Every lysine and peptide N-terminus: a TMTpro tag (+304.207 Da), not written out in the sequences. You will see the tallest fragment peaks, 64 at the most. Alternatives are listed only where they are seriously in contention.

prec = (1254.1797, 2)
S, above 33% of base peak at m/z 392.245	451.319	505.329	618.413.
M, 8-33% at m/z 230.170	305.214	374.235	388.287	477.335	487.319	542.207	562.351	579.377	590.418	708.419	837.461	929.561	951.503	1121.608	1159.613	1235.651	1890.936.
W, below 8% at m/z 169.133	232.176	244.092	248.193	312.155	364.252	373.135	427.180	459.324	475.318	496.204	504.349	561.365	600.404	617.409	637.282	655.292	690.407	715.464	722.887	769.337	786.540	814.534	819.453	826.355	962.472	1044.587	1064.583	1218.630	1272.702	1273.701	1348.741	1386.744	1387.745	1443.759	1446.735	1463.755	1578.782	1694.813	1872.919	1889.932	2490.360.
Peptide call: SILPVDDDINGLNEEQK
Reliability: 0.99
Modifications: only the fixed ones
Share of listed intensity explained: 85%
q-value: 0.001
Species: Mus musculus
Precursor neutral mass: 2506.345 Da
Peaks accounted for: y1 451.319 | y2 579.377 | y3 708.419 | y4 837.461 | y5 951.503 | y6 1064.583 | y7 1121.608 | y8 1235.651 | y9 1348.741 | y10 1463.755 | y11 1578.782 | y14 1889.932 | b1 392.245 | b2 505.329 | b3 618.413 | b4 715.464 | b5 814.534 | b6 929.561 | b7 1044.587 | b8 1159.613 | b9 1272.702 | b10 1386.744 | b11 1443.759 | y2-H2O 561.365 | y2-NH3 562.351 | y3-H2O 690.407 | y4-H2O 819.453 | y8-NH3 1218.630 | y10-NH3 1446.735 | y14-NH3 1872.919 | b2-H2O 487.319 | b3-H2O 600.404 | a1 364.252 | a2 477.335 | a3 590.418 | a5 786.540 | int NE 244.092 | int PVD 312.155 | int NEE 373.135 | int PVDD 427.180 | int PVDDD 542.207 | int PVDDDI 655.292 | whole tag 305.214

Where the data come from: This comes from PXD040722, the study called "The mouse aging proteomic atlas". Biological source: Mus musculus. The sample: strain: C57BL/6J; genotype: wild type; mixed in run: ages 6, 15, 24 and 30 months. The protein sample was treated with trypsin for digestion. Measured on Orbitrap Fusion Lumos.